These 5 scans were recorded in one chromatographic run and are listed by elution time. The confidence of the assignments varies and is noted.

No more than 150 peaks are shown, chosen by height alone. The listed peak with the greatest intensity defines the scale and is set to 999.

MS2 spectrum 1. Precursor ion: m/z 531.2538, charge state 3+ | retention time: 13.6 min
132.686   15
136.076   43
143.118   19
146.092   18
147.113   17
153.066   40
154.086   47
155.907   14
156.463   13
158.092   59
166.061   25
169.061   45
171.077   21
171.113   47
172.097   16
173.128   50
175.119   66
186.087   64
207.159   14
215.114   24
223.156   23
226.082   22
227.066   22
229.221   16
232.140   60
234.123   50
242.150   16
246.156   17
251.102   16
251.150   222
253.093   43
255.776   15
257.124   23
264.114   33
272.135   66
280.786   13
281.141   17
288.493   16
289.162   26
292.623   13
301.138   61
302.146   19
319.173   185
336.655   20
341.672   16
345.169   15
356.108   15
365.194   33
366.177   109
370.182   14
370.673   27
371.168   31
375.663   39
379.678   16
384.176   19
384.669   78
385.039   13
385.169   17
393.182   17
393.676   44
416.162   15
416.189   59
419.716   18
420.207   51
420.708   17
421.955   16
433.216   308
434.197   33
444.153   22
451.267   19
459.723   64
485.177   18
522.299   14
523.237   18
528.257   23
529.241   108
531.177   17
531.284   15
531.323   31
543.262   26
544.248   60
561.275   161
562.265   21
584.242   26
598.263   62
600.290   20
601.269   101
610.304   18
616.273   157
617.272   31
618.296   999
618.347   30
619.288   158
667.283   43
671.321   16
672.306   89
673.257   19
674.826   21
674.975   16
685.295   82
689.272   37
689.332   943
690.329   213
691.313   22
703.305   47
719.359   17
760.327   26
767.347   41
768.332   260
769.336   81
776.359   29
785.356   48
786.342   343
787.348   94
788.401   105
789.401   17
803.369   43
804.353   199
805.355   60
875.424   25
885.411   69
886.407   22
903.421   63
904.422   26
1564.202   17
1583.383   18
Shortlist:
* LHN[Deamidated]YSSTVAGQNSGR	almost certain, 98%
Explained peaks:
- y1 +R, 175.119
- y2 +G, 232.140
- y3 +S, 319.173
- y4 +N, 433.216
- y5 +Q, 561.275
- y5++, 281.141
- y6 +G, 618.296
- y7 +A, 689.332
- y7++, 345.169
- y8 +V, 788.401
- b2 +LH, 251.150
- b3 +N[Deamidated], 366.177
- b4 +Y, 529.241
- b5 +S, 616.273
- b6 +S, 703.305
- b7 +T, 804.353
- b8 +V, 903.421
- y1-NH3, 158.092
- y2-NH3, 215.114
- y3-NH3, 302.146
- y4-NH3, 416.189
- y5-H2O, 543.262
- y5-NH3, 544.248
- y5-H2O++, 272.135
- y6-H2O, 600.290
- y6-NH3, 601.269
- y6-NH3++, 301.138
- y7-H2O, 671.321
- y7-NH3, 672.306
- y7-NH3++, 336.655
- b5-H2O, 598.263
- b6-H2O, 685.295
- b7-H2O, 786.342
- b7-H2O++, 393.676
- b8-H2O, 885.411
- a2, 223.156
- a7, 776.359
- a8, 875.424
- int VA-CO, 143.118
- int VA, 171.113
- int GQ, 186.087
- int YS, 251.102
- int HN[Deamidated], 253.093
- int AGQ, 257.124
- int AGQN, 371.168
- imm. Y, 136.076
- b5 M+1, 617.272
- y7 M+1, 690.329
- b7-H2O M+1, 787.348
- y8 M+1, 789.401
- b7 M+1, 805.355
- b8-H2O M+1, 886.407
- b8 M+1, 904.422

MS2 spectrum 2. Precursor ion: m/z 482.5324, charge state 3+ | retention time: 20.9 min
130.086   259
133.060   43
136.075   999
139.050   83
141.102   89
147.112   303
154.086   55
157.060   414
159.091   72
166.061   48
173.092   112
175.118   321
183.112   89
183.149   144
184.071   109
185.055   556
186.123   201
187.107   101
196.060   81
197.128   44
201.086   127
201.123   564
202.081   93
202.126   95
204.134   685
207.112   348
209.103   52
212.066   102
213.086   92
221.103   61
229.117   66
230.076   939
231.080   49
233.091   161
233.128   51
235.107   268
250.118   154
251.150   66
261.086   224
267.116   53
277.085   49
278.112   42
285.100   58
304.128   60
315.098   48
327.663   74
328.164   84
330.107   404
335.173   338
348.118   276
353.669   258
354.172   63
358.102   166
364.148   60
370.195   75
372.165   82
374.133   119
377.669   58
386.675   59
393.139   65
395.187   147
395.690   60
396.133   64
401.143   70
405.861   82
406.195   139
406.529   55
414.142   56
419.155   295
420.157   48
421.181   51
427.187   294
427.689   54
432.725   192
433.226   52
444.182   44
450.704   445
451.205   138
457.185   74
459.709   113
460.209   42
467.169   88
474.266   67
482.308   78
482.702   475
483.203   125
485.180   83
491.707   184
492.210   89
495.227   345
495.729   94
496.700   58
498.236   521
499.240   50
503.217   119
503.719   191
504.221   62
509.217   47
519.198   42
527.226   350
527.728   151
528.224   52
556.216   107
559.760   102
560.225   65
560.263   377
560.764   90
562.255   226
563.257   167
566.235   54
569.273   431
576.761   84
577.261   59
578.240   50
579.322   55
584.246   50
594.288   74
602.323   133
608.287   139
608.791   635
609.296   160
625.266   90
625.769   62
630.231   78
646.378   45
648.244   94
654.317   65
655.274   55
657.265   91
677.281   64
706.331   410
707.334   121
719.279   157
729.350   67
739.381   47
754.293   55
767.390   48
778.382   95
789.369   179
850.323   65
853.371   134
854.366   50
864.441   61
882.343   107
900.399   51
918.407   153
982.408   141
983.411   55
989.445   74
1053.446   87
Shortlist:
* NN[Deamidated]YAEM[Oxidation]HAYMGK	about even, 55%
* N[Deamidated]NYAEM[Oxidation]HAYMGK	about even, 45%
Explained peaks under the best match:
- y1 +K, 147.112
- y2 +G, 204.134
- y3 +M, 335.173
- y4 +Y, 498.236
- y5 +A, 569.273
- y6 +H, 706.331
- y6++, 353.669
- y7 +M[Oxidation], 853.371
- y7++, 427.187
- y8 +E, 982.408
- y8++, 491.707
- y9 +A, 1053.446
- y9++, 527.226
- b2 +NN[Deamidated], 230.076
- b3 +Y, 393.139
- y1-NH3, 130.086
- y2-H2O, 186.123
- y2-NH3, 187.107
- y7-CH4SO, 789.369
- y7-CH4SO++, 395.187
- y8-CH4SO, 918.407
- y8-CH4SO++, 459.709
- y9-CH4SO, 989.445
- y9-CH4SO++, 495.227
- y11-H2O++, 657.265
- b2-H2O, 212.066
- a2, 202.081
- int YAE, 364.148
- int HAY, 372.165
- int EM[Oxidation]H-H2O, 396.133
- int EM[Oxidation]H, 414.142
- int AEM[Oxidation]H, 485.180
- int M[Oxidation]HAY, 519.198
- imm. Y, 136.075
- b2 M+1, 231.080
- y6++ M+1, 354.172
- y7-CH4SO++ M+1, 395.690
- y7++ M+1, 427.689
- y8-CH4SO++ M+1, 460.209
- y8++ M+1, 492.210
- y9-CH4SO++ M+1, 495.729
- y4 M+1, 499.240
- y9++ M+1, 527.728
- y6 M+1, 707.334
- y8 M+1, 983.411

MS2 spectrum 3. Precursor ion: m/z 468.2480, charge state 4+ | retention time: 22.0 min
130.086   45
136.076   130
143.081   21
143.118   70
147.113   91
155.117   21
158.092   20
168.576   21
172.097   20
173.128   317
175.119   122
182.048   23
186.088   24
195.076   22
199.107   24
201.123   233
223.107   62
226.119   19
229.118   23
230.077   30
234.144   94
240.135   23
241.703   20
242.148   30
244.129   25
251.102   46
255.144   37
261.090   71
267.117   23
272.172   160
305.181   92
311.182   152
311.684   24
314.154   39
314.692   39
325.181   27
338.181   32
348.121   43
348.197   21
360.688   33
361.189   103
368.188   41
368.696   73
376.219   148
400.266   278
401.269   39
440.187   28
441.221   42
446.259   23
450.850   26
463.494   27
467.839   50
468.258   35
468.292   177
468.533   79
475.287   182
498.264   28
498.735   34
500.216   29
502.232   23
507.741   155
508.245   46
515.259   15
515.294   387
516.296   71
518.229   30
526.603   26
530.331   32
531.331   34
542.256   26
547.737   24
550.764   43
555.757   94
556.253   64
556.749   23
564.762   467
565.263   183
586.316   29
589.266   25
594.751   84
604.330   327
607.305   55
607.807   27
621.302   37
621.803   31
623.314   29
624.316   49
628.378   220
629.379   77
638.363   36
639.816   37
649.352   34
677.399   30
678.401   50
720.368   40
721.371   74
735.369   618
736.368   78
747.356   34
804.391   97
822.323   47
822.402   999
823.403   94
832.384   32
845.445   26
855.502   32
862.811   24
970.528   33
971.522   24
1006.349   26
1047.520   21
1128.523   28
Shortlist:
* INRQHSYDNILDKPR isolated at M+1	almost certain, 99%
Explained peaks:
- y1 +R, 175.119
- y2 +P, 272.172
- y3 +K, 400.266
- y4 +D, 515.294
- y5 +L, 628.378
- y5++, 314.692
- y7 +NI, 855.502
- y8 +D, 970.528
- b5, 649.352
- b5++, 325.181
- b6++ +S, 368.696
- b8++ +YD, 507.741
- b9 +N, 1128.523
- b9++, 564.762
- b10++ +I, 621.302
- y1-NH3, 158.092
- y2-NH3, 255.144
- y4-NH3, 498.264
- b7-H2O++, 441.221
- b8-H2O++, 498.735
- b9-H2O++, 555.757
- p-H2O++++, 463.494
- imm. Y, 136.076
- y3 M+1, 401.269
- b8++ M+1, 508.245
- y4 M+1, 516.296
- b9++ M+1, 565.263
- b10++ M+1, 621.803
- y5 M+1, 629.379

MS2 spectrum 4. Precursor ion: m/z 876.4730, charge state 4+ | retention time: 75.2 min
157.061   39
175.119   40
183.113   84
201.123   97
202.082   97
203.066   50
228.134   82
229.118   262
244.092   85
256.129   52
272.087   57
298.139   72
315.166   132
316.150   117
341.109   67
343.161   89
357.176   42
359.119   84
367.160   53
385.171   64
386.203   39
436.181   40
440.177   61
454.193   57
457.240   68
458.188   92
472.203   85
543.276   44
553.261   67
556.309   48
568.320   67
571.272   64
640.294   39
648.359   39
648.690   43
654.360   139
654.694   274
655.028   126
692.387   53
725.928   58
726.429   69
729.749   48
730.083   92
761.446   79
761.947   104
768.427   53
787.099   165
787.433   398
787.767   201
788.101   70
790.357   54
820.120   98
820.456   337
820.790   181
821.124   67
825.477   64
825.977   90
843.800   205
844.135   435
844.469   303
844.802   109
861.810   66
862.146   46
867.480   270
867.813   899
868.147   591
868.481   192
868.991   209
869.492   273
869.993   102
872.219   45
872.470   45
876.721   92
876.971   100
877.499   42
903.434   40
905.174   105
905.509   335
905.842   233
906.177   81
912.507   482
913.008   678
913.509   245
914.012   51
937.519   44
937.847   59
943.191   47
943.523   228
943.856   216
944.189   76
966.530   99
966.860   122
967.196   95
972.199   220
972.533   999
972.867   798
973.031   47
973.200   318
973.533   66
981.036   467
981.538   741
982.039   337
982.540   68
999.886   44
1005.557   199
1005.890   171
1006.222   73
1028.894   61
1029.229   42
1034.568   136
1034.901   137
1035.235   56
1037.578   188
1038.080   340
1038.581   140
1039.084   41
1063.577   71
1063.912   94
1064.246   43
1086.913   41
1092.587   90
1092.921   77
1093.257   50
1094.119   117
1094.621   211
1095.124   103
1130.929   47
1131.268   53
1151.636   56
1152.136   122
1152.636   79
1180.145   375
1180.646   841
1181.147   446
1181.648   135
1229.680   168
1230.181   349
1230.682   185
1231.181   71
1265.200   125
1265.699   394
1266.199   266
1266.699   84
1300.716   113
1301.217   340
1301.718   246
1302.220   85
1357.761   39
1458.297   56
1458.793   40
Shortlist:
* LNSSSVSNLAAVGDLLHSSQ[Deamidated]ASLTAALGLRPAPAGR	more likely than not, 80%
Explained peaks:
- y1 +R, 175.119
- y6, 568.320
- y15++, 725.928
- y16++ +A, 761.446
- y17++ +Q[Deamidated], 825.977
- y18++ +S, 869.492
- y19++ +S, 913.008
- y20++ +H, 981.538
- y20+++, 654.694
- y21++ +L, 1038.080
- y21+++, 692.387
- y22++ +L, 1094.621
- y22+++, 730.083
- y23++ +D, 1152.136
- y23+++, 768.427
- y24++ +G, 1180.646
- y24+++, 787.433
- y25++ +V, 1230.181
- y25+++, 820.456
- y26++ +A, 1265.699
- y26+++, 844.135
- y27++ +A, 1301.217
- y27+++, 867.813
- y28++ +L, 1357.761
- y28+++, 905.509
- y29+++ +N, 943.523
- y30++ +S, 1458.297
- y30+++, 972.533
- y31+++ +V, 1005.557
- y32+++ +S, 1034.568
- y33+++ +S, 1063.577
- y34+++ +S, 1092.587
- b2 +LN, 228.134
- b3 +S, 315.166
- b3-NH3, 298.139
- b4-NH3, 385.171
- b5-NH3, 472.203
- b6-NH3, 571.272
- p-NH3++++, 872.219
- int SL-H2O, 183.113
- int SL, 201.123
- int NS, 202.082
- int DL, 229.118
- int AVGD, 343.161
- int SNLA, 386.203
- y20+++ M+1, 655.028
- y15++ M+1, 726.429
- y16++ M+1, 761.947
- y24+++ M+1, 787.767
- y24+++ M+2, 788.101
- y25+++ M+1, 820.790
- y25+++ M+2, 821.124
- y26+++ M+1, 844.469
- y26+++ M+2, 844.802
- y27+++ M+1, 868.147
- y27+++ M+2, 868.481
- y18++ M+1, 869.993
- p-NH3++++ M+1, 872.470
- y28+++ M+1, 905.842
- y28+++ M+2, 906.177
- y19++ M+1, 913.509
- y19++ M+2, 914.012
- y29+++ M+1, 943.856
- y29+++ M+2, 944.189
- y30+++ M+1, 972.867
- y30+++ M+2, 973.200
- y30+++ M+3, 973.533
- y20++ M+1, 982.039
- y20++ M+2, 982.540
- y31+++ M+1, 1005.890
- y31+++ M+2, 1006.222
- y32+++ M+1, 1034.901
- y32+++ M+2, 1035.235
- y21++ M+1, 1038.581
- y21++ M+2, 1039.084
- y33+++ M+1, 1063.912
- y33+++ M+2, 1064.246
- y34+++ M+1, 1092.921
- y34+++ M+2, 1093.257
- y22++ M+1, 1095.124
- y23++ M+1, 1152.636
- y24++ M+1, 1181.147
- y24++ M+2, 1181.648
- y25++ M+1, 1230.682
- y25++ M+2, 1231.181
- y26++ M+1, 1266.199
- y26++ M+2, 1266.699
- y27++ M+1, 1301.718
- y27++ M+2, 1302.220
- y30++ M+1, 1458.793

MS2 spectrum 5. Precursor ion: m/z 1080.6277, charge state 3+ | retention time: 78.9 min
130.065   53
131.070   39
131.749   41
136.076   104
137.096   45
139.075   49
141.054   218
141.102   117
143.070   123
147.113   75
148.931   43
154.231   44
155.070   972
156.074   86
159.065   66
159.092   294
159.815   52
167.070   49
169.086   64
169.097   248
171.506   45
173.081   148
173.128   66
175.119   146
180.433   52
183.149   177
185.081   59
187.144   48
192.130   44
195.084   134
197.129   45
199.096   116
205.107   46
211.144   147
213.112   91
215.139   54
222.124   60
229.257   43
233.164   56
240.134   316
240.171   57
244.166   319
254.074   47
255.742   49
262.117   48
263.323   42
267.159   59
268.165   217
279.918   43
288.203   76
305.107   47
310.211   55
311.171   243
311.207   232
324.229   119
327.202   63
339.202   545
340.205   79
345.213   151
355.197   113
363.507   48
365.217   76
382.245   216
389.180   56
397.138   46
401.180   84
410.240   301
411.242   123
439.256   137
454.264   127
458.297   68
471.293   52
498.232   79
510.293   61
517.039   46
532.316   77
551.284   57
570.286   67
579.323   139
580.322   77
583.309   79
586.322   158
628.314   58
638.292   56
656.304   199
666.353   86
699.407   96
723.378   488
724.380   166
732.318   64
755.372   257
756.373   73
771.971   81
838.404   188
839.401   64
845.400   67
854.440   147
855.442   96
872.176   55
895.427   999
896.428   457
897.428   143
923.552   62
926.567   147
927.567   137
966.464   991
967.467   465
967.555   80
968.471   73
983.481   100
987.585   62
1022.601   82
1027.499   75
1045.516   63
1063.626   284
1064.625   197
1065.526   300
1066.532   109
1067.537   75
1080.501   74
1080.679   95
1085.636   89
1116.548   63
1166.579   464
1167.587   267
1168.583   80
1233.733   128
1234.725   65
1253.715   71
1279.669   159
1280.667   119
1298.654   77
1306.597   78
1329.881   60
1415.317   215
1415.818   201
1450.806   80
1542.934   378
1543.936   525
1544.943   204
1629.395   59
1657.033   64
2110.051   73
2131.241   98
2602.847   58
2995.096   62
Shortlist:
* APAVAPILDFLSAQTSLPIVAVHGGAALVLTPK isolated at M+2	more likely than not, 65%
* APAVAPILDFLSAQ[Deamidated]TSLPIVAVHGGAALVLTPK isolated at M+1	less likely, 25%
Explained peaks under the best match:
- y1 +K, 147.113
- y2 +P, 244.166
- y3 +T, 345.213
- y4 +L, 458.297
- y10, 926.567
- y11 +H, 1063.626
- y11++, 532.316
- y13 +AV, 1233.733
- y16 +PIV, 1542.934
- y16++, 771.971
- b2 +AP, 169.097
- b3 +A, 240.134
- b4 +V, 339.202
- b5 +A, 410.240
- y3-H2O, 327.202
- b3-H2O, 222.124
- a2, 141.102
- a4, 311.207
- a5, 382.245
- int PAV, 268.165
- int PIV, 310.211
- int PIL, 324.229
- int PILD, 439.256
- int PILDF, 586.322
- int PILDFL, 699.407
- b4 M+1, 340.205
- b5 M+1, 411.242
- y10 M+1, 927.567
- y11 M+1, 1064.625
- y16 M+1, 1543.936
- y16 M+2, 1544.943

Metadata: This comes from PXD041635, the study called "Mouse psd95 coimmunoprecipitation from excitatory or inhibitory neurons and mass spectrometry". Sample species: Mus musculus. Recorded for this sample: genotype: PSD95-GFP knock-in, Cre in vGAT inhibitory neurons; neuron type: inhibitory; extract: GFP nanobody pull-down of PSD95 complexes. Proteins were cut into peptides with trypsin. Spectra were recorded on LTQ using HCD fragmentation.